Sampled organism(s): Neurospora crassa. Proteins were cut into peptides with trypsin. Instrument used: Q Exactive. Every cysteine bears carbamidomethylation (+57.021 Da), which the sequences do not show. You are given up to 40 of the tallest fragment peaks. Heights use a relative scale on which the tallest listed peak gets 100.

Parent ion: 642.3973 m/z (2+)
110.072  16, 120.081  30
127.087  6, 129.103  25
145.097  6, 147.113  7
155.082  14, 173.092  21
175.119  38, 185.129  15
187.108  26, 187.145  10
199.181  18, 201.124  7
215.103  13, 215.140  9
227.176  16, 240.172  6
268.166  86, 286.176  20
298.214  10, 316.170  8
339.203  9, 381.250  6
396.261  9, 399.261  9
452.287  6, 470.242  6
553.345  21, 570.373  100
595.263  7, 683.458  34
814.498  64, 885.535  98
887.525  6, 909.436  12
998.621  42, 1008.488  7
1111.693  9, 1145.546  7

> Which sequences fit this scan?
ATLLAMIPGLKR, probability 99%

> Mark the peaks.
175.119 → y1
570.373 → y5
683.458 → y6
814.498 → y7
885.535 → y8
998.621 → y9
173.092 → b2
286.176 → b3
399.261 → b4
553.345 → y5-NH3
155.082 → b2-H2O
268.166 → b3-H2O
381.250 → b4-H2O
452.287 → b5-H2O
145.097 → a2
185.129 → int(LA)
187.145 → int(TL-CO)
199.181 → int(LL-CO)
215.140 → int(TL)
227.176 → int(LL)
298.214 → int(LLA)
316.170 → int(LAM)
396.261 → int(PGLK)